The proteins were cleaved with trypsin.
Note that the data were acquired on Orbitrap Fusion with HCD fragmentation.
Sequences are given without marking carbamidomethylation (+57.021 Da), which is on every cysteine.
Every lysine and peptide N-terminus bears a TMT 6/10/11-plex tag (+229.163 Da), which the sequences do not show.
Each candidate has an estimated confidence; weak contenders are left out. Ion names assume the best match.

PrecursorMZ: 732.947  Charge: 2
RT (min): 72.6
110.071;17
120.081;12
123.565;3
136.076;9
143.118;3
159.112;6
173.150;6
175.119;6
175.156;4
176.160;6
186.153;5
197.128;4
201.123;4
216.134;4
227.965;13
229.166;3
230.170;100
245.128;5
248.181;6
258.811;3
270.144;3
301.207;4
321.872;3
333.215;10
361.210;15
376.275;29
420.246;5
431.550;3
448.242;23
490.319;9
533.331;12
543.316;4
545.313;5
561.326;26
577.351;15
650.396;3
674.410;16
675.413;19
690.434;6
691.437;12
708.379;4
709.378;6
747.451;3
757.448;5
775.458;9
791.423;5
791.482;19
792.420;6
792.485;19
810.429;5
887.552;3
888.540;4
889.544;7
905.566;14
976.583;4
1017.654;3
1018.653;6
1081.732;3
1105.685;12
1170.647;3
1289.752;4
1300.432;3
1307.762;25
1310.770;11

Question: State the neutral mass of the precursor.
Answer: 1463.879 Da, i.e. (m/z − 1.00728) × 2.

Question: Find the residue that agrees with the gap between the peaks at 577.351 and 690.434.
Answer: Difference 113.083, in line with leucine or isoleucine (L/I) (residue mass 113.084).

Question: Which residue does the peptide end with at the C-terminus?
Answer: That is lysine (K).

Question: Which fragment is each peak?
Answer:
376.28 → y1
490.32 → y2
577.35 → y3
690.43 → y4
791.48 → y5
1017.65 → y7
361.21 → b1
448.24 → b2
561.33 → b3
674.41 → b4
775.46 → b5
888.54 → b6
543.32 → b3-H2O
757.45 → b5-H2O
333.22 → a1
420.25 → a2
533.33 → a3
230.17 → intact tag
792.49 → y5 M+1

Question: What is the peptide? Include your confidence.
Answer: MSLITLSNK (confidence 99%)